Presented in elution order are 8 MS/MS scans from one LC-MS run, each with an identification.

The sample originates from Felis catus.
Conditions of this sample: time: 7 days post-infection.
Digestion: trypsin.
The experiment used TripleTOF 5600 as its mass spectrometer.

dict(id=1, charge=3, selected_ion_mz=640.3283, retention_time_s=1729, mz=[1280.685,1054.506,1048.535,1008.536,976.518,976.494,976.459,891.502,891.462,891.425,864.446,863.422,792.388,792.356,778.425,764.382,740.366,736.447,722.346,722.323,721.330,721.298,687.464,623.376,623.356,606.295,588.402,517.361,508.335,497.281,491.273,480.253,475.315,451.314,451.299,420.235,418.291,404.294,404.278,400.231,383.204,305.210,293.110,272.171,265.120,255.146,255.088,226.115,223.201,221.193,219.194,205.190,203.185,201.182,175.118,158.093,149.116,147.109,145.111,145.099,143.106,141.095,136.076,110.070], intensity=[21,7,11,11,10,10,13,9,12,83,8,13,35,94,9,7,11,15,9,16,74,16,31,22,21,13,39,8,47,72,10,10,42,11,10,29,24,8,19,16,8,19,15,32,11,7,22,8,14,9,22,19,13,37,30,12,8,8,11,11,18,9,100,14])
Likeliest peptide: (itraq8)-DADDAVYELDGK(itraq8) [99%]
Elemental formula: C69[13C]14H131N19[15N]2O30; Protein's organism: Felis catus
Annotated peaks:
- y1, 451.31
- y2, 508.34
- y3, 623.38
- y4, 736.45
- b1, 420.24
- b2, 491.27
- b3, 606.30
- b4, 721.33
- b5, 792.36
- b6, 891.43
- b7, 1054.51
- Y immonium, 136.08
- cleaved tag, 305.21

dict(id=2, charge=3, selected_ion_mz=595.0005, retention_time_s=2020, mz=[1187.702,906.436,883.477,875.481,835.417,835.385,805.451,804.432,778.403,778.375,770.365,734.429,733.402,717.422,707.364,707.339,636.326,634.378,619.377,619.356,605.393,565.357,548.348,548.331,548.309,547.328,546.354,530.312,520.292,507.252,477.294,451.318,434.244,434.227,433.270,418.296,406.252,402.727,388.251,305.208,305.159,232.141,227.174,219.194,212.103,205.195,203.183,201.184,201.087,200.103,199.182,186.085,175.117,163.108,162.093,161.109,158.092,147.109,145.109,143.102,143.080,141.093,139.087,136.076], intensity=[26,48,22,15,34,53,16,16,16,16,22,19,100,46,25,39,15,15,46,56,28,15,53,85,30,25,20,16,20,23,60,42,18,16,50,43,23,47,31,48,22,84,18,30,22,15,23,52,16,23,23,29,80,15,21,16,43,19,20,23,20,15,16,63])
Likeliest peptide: (itraq8)-QLQTYQGILTASR [99%]
Elemental formula: C71[13C]7H131N22[15N]O24; Protein's organism: Felis catus
Annotated peaks:
- y1, 175.12
- y4, 434.24
- y5, 547.33
- y7, 717.42
- b1, 433.27
- b2, 546.35
- y1-NH3, 158.09
- Y immonium, 136.08

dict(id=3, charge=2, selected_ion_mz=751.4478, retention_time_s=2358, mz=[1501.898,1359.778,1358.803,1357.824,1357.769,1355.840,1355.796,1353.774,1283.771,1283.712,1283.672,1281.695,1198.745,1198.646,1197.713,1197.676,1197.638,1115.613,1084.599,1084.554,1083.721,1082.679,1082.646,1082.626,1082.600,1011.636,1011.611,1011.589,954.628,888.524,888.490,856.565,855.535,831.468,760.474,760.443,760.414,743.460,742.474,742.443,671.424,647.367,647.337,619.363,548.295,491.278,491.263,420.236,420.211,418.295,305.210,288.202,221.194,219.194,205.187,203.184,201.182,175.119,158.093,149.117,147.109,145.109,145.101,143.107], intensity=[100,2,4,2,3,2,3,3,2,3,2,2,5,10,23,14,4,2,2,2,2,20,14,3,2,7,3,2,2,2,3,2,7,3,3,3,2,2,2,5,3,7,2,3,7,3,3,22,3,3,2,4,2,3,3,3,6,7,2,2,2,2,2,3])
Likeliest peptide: (itraq8)-DAGVIAGLNVLR [99%]
Elemental formula: C59[13C]7H116N19[15N]O19
Annotated peaks:
- y1, 175.12
- y2, 288.20
- y6, 671.42
- y7, 742.44
- y8, 855.54
- y9, 954.63
- y10, 1011.64
- y11, 1082.68
- b1, 420.24
- b2, 491.28
- b3, 548.30
- b4, 647.37
- b5, 760.44
- b7, 888.52
- y1-NH3, 158.09
- b10-NH3, 1197.68
- precursor, 1501.90

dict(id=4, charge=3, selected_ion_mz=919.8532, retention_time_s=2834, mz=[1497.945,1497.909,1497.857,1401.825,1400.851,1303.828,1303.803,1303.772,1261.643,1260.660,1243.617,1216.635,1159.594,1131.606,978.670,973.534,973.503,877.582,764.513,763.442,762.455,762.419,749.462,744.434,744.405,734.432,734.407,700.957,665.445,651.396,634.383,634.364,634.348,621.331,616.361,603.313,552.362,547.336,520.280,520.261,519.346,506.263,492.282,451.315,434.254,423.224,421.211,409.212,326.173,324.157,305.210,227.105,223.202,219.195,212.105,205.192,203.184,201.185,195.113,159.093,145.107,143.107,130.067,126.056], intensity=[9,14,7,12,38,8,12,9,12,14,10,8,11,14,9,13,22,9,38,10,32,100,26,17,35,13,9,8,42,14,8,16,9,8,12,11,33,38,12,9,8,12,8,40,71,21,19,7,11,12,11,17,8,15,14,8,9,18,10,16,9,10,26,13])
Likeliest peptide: (itraq8)-EISQPNWTPPPEVTLVLTK(itraq8) [99%]
Elemental formula: C113[13C]14H205N29[15N]2O36; Protein's organism: Felis catus
Annotated peaks:
- y1, 451.32
- y2, 552.36
- y3, 665.45
- y4, 764.51
- y5, 877.58
- y9, 1303.80
- y10, 1400.85
- y11, 1497.91
- y11++, 749.46
- b1, 434.25
- b2, 547.34
- b3, 634.36
- b4, 762.42
- b6, 973.53
- b7, 1159.59
- b8, 1260.66
- b3-H2O, 616.36
- b4-H2O, 744.41
- b8-NH3, 1243.62
- a2, 519.35
- a4, 734.43
- a7, 1131.61
- int. PP, 195.11
- int. PPEV, 423.22
- W immonium, 159.09
- cleaved tag, 305.21

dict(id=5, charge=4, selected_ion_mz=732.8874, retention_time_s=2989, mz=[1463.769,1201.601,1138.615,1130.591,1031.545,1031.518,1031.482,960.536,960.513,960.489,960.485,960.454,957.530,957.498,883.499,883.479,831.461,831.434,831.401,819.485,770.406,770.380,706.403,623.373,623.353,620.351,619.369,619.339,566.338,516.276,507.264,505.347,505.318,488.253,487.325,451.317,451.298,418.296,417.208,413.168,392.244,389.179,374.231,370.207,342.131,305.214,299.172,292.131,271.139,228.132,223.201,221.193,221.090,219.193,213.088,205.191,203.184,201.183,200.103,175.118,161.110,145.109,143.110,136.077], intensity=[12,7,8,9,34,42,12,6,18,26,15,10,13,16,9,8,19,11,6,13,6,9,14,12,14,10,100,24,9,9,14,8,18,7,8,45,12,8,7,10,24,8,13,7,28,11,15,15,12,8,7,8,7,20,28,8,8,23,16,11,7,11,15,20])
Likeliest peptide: (itraq8)-SINPDEAVAYGAAVQAAILM(ox)GDK(itraq8) [99%]
Elemental formula: C114[13C]14H210N32[15N]2O41S
Annotated peaks:
- y1, 451.32
- y2, 566.34
- y3, 623.37
- y4, 770.41
- y5, 883.48
- b1, 392.24
- b3, 619.37
- b5, 831.46
- b6, 960.49
- b7, 1031.52
- b8, 1130.59
- y4-CH4SO, 706.40
- y5-CH4SO, 819.49
- b2-H2O, 487.33
- int. GAA, 200.10
- int. QAA, 271.14
- int. AVQ, 299.17
- int. PDE, 342.13
- int. AAVQ, 370.21
- int. PDEA, 413.17
- Y immonium, 136.08
- cleaved tag, 305.21

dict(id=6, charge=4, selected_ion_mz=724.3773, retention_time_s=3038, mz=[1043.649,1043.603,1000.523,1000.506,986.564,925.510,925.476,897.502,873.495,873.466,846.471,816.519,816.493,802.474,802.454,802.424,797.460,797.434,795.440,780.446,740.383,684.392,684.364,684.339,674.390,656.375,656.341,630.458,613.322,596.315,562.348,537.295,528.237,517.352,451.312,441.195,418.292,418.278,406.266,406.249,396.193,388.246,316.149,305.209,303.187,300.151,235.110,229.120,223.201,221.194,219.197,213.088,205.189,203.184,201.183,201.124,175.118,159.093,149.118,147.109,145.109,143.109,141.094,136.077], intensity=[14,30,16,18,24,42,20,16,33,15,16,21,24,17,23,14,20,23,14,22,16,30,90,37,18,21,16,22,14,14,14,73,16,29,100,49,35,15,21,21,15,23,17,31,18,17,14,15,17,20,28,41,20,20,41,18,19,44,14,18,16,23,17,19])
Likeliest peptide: (itraq8)-TMFLQPDLDSLVDFSTSNQK(itraq8) [90%]
Elemental formula: C114[13C]14H204N30[15N]2O41S; Protein's organism: Felis catus
Annotated peaks:
- y1, 451.31
- y4, 780.45
- b1, 406.27
- b2, 537.30
- b3, 684.36
- b4, 797.46
- b5, 925.51
- y2-NH3, 562.35
- y9-H2O++, 656.34
- a3, 656.38
- int. LDS, 316.15
- int. PDLD, 441.20
- cleaved tag, 305.21

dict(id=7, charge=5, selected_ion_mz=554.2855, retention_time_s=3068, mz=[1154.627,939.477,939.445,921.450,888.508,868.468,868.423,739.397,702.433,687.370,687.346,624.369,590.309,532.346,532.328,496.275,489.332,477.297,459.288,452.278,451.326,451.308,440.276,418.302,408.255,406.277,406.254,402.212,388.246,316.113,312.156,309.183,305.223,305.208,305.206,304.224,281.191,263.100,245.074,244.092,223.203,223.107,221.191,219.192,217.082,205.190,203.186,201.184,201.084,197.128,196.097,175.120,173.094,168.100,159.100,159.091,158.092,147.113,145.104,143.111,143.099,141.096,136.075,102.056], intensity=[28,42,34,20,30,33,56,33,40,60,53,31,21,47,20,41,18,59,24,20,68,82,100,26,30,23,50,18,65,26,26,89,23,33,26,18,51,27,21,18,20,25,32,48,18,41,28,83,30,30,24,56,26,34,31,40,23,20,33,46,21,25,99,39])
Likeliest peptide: (itraq8)-TAFDEAIAELDTLNEESYK(itraq8) [90%]
Elemental formula: C108[13C]14H191N27[15N]2O43; Protein's organism: Felis catus
Annotated peaks:
- y1, 451.33
- b1, 406.25
- b2, 477.30
- b3, 624.37
- b4, 739.40
- b5, 868.42
- b6, 939.48
- b2-H2O, 459.29
- b6-H2O, 921.45
- int. DEA, 316.11
- E immonium, 102.06
- Y immonium, 136.08

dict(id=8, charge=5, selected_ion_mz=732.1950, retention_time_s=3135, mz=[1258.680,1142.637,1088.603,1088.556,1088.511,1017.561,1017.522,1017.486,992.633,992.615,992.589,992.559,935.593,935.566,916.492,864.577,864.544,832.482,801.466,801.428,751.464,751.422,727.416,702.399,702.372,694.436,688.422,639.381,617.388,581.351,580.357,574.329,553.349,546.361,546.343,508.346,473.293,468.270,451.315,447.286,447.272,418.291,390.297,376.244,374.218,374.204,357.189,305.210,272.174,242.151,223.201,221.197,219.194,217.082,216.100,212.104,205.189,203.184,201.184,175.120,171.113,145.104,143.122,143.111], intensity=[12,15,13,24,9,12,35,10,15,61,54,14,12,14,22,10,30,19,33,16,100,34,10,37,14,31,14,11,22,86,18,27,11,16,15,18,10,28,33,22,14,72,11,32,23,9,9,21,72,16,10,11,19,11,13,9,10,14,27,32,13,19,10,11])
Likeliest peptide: (itraq8)-AAVAASGLNTLLEGDGQFTLLAPTNEAFEK(itraq8) [90%]
Elemental formula: C149[13C]14H262N40[15N]2O52; Protein's organism: Felis catus
Annotated peaks:
- y1, 451.32
- y2, 580.36
- y3, 727.42
- b1, 376.24
- b2, 447.29
- b3, 546.36
- b4, 617.39
- b5, 688.42
- b7, 832.48
- b10-H2O, 1142.64
- cleaved tag, 305.21